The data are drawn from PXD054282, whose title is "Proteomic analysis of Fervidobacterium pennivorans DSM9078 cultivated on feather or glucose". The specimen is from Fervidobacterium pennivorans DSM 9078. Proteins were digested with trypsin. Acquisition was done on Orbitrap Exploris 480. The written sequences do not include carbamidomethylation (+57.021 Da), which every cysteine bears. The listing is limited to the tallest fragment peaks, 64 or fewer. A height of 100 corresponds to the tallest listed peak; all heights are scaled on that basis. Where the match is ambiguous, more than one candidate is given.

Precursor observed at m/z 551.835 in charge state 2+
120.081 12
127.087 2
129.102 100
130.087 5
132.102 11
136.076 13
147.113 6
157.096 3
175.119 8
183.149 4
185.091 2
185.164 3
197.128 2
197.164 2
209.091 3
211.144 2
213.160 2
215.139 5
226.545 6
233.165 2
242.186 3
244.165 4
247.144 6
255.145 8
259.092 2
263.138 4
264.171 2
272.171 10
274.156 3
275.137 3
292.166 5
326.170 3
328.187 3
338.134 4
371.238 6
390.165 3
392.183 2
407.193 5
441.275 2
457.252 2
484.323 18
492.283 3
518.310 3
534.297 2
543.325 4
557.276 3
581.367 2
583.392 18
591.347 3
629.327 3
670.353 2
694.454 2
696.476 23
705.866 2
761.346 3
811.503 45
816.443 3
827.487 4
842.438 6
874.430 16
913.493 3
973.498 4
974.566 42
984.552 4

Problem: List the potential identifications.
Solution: KYDLVLVPR - 0.99

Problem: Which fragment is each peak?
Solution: 136.076: Y immonium, 175.119: y1, 185.164: LV-28 internal, 197.128: VP internal, 213.160: LV internal, 255.145: y2-17, 264.171: a2, 272.171: y2, 274.156: b2-18, 275.137: b2-17, 292.166: b2, 328.187: DLV internal, 371.238: y3, 390.165: b3-17, 392.183: YDL internal, 407.193: b3, 484.323: y4, 543.325: p-17^2, 583.392: y5, 696.476: y6, 811.503: y7, 974.566: y8

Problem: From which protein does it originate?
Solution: Polysaccharide pyruvyl transferase domain-containing protein (Ferpe_1100, H9UCG2), residues 168 to 176.

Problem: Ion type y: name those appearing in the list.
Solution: y1, y2, y3, y4, y5, y6, y7 and y8.